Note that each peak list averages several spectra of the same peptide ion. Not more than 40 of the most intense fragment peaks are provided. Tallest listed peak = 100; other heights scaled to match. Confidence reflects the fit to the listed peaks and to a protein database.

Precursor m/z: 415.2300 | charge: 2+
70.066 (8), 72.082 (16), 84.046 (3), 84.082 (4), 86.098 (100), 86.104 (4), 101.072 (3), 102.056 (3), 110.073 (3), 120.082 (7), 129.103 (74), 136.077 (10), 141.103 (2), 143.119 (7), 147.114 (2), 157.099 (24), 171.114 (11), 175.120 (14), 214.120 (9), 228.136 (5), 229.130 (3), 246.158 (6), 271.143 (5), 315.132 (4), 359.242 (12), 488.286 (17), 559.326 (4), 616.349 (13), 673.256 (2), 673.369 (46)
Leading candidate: (carb)-LGGAEIAR - 0.99
Elemental formula: C34H60N12O12
Monoisotopic mass: 828.4454 Da
Share of listed intensity explained: 80%
Protein's organism: Escherichia coli
Order taken from the database: none
What each peak is:
* 86.10 = immonium L/I
* 129.10 = a1
* 673.37 = y7
* 157.10 = b1
* 488.29 = y4
* 175.12 = y1
* 616.35 = y6
* 359.24 = y3
* 214.12 = b2
* 246.16 = y2
* 271.14 = b3
* 315.13 = internal GGAE
* 559.33 = y5
* 84.05 = immonium E-H2O
* 102.06 = immonium E
* 229.13 = y2-NH3

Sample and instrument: Sample species: Escherichia coli. Fragmentation by HCD.